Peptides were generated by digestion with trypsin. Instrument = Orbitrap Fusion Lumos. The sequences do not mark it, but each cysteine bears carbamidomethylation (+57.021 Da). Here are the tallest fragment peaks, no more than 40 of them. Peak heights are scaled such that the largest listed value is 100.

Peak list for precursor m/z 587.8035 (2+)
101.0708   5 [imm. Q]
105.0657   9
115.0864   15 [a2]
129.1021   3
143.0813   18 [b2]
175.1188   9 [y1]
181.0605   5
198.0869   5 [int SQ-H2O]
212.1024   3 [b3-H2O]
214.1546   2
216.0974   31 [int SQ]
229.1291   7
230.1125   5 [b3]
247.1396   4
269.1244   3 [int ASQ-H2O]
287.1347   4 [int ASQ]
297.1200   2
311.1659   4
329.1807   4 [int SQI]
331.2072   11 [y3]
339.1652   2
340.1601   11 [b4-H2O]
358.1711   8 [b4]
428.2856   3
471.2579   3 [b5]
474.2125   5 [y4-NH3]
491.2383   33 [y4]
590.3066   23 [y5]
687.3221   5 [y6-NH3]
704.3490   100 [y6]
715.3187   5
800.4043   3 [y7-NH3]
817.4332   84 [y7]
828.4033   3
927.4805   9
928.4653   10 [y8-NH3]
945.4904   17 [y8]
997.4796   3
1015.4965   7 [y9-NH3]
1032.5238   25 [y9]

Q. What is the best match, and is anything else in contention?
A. AASQINVCGVR, near certain, 99%

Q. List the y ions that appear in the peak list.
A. y1, y3, y4, y5, y6, y7, y8 and y9.

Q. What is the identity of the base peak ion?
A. Ion: y6. m/z: 704.3490. Corresponds to the last 6 residues (NVCGVR), charge 1+.

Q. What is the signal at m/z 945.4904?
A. m/z 945.4904 = y8; the last 8 residues (QINVCGVR), charge 1+.

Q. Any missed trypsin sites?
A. Count: 0.